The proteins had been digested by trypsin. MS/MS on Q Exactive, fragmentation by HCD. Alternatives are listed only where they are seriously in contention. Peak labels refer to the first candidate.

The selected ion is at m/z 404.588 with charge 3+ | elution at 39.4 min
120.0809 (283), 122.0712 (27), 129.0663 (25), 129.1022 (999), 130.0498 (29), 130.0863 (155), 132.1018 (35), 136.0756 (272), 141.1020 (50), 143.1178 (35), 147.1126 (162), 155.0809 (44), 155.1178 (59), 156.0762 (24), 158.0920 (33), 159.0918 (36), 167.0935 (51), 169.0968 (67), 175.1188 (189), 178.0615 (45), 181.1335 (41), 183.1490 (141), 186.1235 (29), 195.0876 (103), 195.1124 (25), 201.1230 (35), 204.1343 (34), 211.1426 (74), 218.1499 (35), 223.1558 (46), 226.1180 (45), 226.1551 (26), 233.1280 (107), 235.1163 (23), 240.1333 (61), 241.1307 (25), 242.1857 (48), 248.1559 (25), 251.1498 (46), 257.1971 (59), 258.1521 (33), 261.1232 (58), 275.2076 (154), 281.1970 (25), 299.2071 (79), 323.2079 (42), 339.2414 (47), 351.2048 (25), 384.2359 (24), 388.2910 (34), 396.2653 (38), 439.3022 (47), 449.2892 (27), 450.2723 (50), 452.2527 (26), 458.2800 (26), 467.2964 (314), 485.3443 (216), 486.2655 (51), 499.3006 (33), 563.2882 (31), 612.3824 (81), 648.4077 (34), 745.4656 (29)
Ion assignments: {"147.1126": "y1 +K", "275.2076": "y2 +K", "388.2910": "y3 +I", "485.3443": "y4 +P", "648.4077": "y5 +Y", "745.4656": "y6 +P", "299.2071": "b3 +KVA", "467.2964": "b5 +PA", "129.1022": "y1-H2O", "130.0863": "y1-NH3", "257.1971": "y2-H2O", "211.1426": "b2-NH3", "281.1970": "b3-H2O", "141.1020": "b3-H2O^2+", "449.2892": "b5-H2O", "450.2723": "b5-NH3", "439.3022": "a5", "240.1333": "int APA", "339.2414": "int PIK", "136.0756": "imm Y"}
Call: KVAPAPYPIKK
Certainty: 99%
Modified residues: none
Matched intensity: 56%
Backbone bonds with an ion: 7 of 10
Observed mass: 1210.742 Da